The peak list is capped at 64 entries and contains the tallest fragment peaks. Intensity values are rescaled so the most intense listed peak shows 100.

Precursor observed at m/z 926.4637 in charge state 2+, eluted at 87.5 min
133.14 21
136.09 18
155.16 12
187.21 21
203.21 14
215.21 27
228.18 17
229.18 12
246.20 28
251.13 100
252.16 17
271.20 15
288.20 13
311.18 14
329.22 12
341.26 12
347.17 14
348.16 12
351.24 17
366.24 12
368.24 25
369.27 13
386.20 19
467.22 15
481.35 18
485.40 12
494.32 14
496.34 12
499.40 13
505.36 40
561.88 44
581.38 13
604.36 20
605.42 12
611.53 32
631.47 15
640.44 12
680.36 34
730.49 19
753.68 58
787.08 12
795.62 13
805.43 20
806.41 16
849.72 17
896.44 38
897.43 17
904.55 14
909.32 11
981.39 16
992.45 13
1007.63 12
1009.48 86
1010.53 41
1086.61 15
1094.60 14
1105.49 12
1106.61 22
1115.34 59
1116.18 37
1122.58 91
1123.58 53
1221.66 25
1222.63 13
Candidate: HNNQGESELIVGNLTLN (prob. 99%)
Elemental formula: C77H126N24O29 | Mass error: +0.3 ppm | Matched intensity: 51% | Backbone bonds with an ion: 11 of 16 | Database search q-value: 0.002 | Measured neutral mass: 1850.913 Da
Marked peaks: 133.14 y1+ | 228.18 y2-H2O+ | 246.20 y2+ | 252.16 b2+ | 329.22 y3-H2O+ | 347.17 y3+ | 366.24 b3+ | 494.32 b4+ | 505.36 b9++ | 561.88 b10++ | 611.53 b11++ | 631.47 y6+ | 680.36 b6+ | 730.49 y7+ | 753.68 b14++ | 896.44 b8+ | 897.43 b8+ iso1 | 992.45 b9-NH3+ | 1009.48 b9+ | 1010.53 b9+ iso1 | 1094.60 a10+ | 1105.49 b10-NH3+ | 1122.58 b10+ | 1123.58 b10+ iso1 | 1221.66 b11+ | 1222.63 b11+ iso1

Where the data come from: Peptides were produced with trypsin as the protease. Precursors were fragmented using HCD; instrument: Orbitrap Fusion. MS2 resolution: low (0.5 m/z tolerance).